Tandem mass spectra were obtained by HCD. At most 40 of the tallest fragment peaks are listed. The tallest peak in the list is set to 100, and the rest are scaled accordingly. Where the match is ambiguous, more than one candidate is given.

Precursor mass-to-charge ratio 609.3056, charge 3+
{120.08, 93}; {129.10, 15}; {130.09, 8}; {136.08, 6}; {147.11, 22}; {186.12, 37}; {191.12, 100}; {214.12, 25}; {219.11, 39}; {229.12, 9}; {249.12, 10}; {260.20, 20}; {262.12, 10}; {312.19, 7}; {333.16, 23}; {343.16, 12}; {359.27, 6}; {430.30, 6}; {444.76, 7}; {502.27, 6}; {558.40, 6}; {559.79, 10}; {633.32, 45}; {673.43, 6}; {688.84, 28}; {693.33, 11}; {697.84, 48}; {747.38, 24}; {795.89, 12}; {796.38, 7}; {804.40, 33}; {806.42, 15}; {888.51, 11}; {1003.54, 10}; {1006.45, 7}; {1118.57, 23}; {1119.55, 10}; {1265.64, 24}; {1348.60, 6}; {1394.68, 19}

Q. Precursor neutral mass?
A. The value is 1824.895 Da, the product of (m/z − 1.00728) and 3.

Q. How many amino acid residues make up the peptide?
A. Residue count: 16.

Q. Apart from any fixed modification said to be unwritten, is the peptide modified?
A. No, none to report.

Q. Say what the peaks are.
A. 120.08 -> F immonium, 129.10 -> y1-H2O, 130.09 -> y1-NH3, 147.11 -> y1, 186.12 -> int. NV-CO, 191.12 -> a2, 214.12 -> int. NV, 219.11 -> b2, 229.12 -> int. VE, 260.20 -> y2, 262.12 -> int. FN, 333.16 -> b3, 343.16 -> int. NVE, 359.27 -> y3, 430.30 -> y4, 444.76 -> y8²⁺, 502.27 -> y9²⁺, 558.40 -> y5, 559.79 -> y10²⁺, 633.32 -> y11²⁺, 673.43 -> y6, 688.84 -> y12-H2O²⁺, 697.84 -> y12²⁺, 747.38 -> y13²⁺, 795.89 -> y14-NH3²⁺, 804.40 -> y14²⁺, 888.51 -> y8, 1003.54 -> y9, 1118.57 -> y10, 1265.64 -> y11, 1394.68 -> y12

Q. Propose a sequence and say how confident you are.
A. AFNVEFDDSQDKAVLK
Posterior probability: 0.99
Runners-up: -

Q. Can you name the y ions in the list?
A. y1, y2, y3, y4, y5, y6, y8, y9, y10, y11, y12, y13 and y14.

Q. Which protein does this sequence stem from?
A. Carbonic anhydrase 2 (CA2, P00918), residues 65 to 80.